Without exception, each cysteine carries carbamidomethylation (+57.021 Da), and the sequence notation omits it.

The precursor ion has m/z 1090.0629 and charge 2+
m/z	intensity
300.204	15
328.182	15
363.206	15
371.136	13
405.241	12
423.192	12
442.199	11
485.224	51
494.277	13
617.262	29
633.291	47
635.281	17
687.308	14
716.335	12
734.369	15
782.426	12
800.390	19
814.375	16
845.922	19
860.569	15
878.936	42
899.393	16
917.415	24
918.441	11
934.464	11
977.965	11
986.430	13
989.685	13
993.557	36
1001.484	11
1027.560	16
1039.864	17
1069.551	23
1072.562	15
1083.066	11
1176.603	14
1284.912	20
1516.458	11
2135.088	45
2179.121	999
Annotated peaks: 328.182 [a3]; 485.224 [b4]; 782.426 [y13²⁺]; 878.936 [b15²⁺]; 986.430 [b8]; 993.557 [y8]; 2179.121 [precursor]
Shortlist:
#1 (+26)-TDLEMQIESLKEELAYLK, 35%
Precursor neutral mass: 2178.111 Da

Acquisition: Source species: Mus musculus. Proteins were subjected to digestion with trypsin. Instrument used: timsTOF Pro. Note that fragments of known charge are reported as if singly charged.